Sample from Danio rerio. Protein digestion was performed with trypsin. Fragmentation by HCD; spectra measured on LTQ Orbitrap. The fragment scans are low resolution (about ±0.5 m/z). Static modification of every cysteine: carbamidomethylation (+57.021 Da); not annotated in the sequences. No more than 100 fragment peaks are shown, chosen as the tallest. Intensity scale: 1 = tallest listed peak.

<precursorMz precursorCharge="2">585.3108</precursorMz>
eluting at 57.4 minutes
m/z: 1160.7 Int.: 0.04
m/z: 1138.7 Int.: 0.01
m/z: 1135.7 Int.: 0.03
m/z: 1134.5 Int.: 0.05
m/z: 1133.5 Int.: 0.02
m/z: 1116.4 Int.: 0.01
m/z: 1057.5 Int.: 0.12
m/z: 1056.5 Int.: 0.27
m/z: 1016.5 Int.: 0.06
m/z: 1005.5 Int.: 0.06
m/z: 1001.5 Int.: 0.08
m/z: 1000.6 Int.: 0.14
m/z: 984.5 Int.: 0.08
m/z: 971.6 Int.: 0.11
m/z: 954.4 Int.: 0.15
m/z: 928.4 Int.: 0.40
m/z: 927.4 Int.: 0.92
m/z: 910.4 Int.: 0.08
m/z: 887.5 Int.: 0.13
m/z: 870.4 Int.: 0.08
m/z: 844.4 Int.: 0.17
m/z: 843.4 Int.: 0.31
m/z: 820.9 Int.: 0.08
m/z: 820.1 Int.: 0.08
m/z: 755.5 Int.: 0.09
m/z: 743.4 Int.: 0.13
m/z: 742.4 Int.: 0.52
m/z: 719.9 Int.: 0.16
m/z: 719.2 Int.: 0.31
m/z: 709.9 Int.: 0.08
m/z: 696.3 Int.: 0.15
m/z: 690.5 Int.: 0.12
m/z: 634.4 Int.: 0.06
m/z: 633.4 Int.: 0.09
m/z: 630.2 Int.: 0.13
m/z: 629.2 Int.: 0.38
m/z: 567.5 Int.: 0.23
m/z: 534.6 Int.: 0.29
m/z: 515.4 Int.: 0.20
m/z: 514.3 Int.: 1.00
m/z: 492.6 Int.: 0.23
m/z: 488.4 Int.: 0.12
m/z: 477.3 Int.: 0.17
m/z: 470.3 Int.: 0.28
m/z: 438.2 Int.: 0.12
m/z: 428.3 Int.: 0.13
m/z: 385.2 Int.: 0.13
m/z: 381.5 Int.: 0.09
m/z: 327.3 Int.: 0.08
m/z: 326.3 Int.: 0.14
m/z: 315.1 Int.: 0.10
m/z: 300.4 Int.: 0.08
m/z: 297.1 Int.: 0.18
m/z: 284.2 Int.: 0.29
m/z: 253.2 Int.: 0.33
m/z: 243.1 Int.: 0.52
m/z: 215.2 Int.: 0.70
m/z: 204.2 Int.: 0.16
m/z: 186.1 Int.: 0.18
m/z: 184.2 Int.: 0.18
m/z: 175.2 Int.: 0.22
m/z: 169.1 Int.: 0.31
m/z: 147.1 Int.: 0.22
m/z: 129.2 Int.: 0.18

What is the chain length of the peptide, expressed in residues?
It has 10 residues.

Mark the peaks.
514.3 = y4, 927.4 = y8, 215.2 = a2, 742.4 = y6, 243.1 = b2, 928.4 = y8 13C, 629.2 = y5, 1056.5 = y9, 175.2 = y1, 515.4 = y4 13C, 630.2 = y5 13C, 428.3 = b4, 743.4 = y6 13C, 1057.5 = y9 13C, 315.1 = y5(2+), 910.4 = y8-NH3, 870.4 = y7

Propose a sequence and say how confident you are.
IEGQIDPLER
How sure: 99%

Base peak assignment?
m/z 514.3 represents y4, namely the last 4 residues (PLER), charge 1+.

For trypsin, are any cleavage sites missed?
None were missed.

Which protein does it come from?
DNA repair protein RAD50 (rad50, A0A8N7UW22), residues 244 to 253.